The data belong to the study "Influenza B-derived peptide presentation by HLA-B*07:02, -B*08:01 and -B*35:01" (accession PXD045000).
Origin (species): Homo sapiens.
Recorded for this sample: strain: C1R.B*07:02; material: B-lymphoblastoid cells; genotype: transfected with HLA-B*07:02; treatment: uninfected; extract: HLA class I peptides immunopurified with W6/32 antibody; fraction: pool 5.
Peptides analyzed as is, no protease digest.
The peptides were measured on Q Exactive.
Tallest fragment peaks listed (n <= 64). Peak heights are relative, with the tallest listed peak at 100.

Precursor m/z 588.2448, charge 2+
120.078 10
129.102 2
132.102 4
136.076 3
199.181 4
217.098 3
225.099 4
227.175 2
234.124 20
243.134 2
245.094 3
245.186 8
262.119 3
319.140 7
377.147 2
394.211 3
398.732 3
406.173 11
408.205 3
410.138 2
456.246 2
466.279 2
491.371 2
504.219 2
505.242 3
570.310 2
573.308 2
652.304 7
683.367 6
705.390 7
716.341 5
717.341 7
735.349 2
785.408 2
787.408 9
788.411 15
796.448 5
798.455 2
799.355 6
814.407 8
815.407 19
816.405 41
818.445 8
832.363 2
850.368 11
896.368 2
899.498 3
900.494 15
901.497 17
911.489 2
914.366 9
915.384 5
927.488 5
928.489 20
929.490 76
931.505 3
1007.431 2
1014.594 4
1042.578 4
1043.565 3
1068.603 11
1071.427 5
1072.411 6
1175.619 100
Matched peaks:
319.140,y2 +HY
406.173,y3 +S
505.242,y4 +V
652.304,y5 +F
799.355,y6 +M[Oxidation]
914.366,y7 +D
262.119,b2 +NF
377.147,b3 +D
735.349,y6-CH4SO
896.368,y7-H2O
245.094,b2-NH3
234.124,a2
136.076,Imm-Y
Top candidate: NFDM[Oxidation]FVSHY (0.99)
Mods: oxidation on M4; Calculated mass: 1174.4753 Da; Explained intensity: 14%; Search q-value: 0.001; Species: Homo sapiens; Measured neutral mass: 1174.475 Da